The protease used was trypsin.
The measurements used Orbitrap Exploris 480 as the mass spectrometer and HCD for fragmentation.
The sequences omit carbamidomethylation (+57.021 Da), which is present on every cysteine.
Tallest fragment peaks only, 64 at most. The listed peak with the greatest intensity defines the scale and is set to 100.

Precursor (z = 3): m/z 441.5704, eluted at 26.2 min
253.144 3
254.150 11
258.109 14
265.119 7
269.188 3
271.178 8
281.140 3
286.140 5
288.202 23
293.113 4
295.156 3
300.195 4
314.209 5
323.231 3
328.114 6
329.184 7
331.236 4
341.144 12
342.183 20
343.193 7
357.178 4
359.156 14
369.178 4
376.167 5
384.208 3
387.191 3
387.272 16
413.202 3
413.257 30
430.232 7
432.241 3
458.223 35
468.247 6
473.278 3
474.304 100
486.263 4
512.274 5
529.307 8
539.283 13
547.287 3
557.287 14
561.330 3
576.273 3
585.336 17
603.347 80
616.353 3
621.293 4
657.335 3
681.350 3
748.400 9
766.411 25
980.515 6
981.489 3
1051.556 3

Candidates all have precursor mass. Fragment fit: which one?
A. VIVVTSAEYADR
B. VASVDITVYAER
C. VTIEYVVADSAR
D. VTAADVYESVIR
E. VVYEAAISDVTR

Result: D, VTAADVYESVIR. b and y ion matches: 0 for A, 0 for B, 1 for C, 10 for D and 0 for E.

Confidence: secure
Fragment matches:
* 474.304 = y4
* 603.347 = y5
* 458.223 = b5
* 766.411 = y6
* 288.202 = y2
* 585.336 = y5-H2O
* 387.272 = y3
* 557.287 = b6
* 359.156 = int. TAAD
* 258.109 = int. AAD
* 539.283 = b6-H2O
* 254.150 = b3-H2O
* 748.400 = y6-H2O
* 271.178 = y2-NH3
* 265.119 = int. YE-CO
* 343.193 = b4
* 430.232 = a5
* 980.515 = y8
* 286.140 = int. ADV
* 357.178 = int. AADV
* 293.113 = int. YE
* 300.195 = int. SVI
* 1051.556 = y9